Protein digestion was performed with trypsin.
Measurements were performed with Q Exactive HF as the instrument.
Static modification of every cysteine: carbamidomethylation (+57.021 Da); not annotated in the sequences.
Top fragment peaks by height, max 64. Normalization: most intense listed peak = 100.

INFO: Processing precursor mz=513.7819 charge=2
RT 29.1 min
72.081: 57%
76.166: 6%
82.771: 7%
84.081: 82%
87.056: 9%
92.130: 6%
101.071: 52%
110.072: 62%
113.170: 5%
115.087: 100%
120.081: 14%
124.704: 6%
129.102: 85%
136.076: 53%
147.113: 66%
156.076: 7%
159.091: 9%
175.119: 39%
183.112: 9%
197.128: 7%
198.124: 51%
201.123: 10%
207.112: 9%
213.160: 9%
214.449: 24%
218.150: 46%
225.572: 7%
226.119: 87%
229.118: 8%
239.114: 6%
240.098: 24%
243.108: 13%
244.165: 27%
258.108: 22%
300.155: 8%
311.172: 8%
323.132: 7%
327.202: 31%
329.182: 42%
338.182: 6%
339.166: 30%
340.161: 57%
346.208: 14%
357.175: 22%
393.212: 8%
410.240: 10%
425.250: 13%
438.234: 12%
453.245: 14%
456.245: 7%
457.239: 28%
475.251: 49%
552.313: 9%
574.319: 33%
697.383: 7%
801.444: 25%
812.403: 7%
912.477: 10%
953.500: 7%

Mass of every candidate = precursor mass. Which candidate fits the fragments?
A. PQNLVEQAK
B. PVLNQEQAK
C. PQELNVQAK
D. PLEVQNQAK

A = PQNLVEQAK. Matching b and y ions: 10 for A, 6 for B, 5 for C and 3 for D.

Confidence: 99%
Explained peaks:
y1 +K	147.113
y2 +A	218.150
y3 +Q	346.208
y4 +E	475.251
y5 +V	574.319
y7 +NL	801.444
b2 +PQ	226.119
b3 +N	340.161
b4 +L	453.245
b5 +V	552.313
y1-H2O	129.102
y2-NH3	201.123
y3-NH3	329.182
y4-H2O	457.239
y8-NH3	912.477
b3-NH3	323.132
a2	198.124
a4	425.250
internal-LV	213.160
internal-VE	229.118
internal-EQ-H2O	240.098
internal-QN	243.108
internal-EQ	258.108
internal-NLV	327.202
internal-VEQ-H2O	339.166
internal-VEQ	357.175
internal-NLVE	456.245
imm V	72.081
imm K-NH3	84.081
imm N	87.056
imm Q	101.071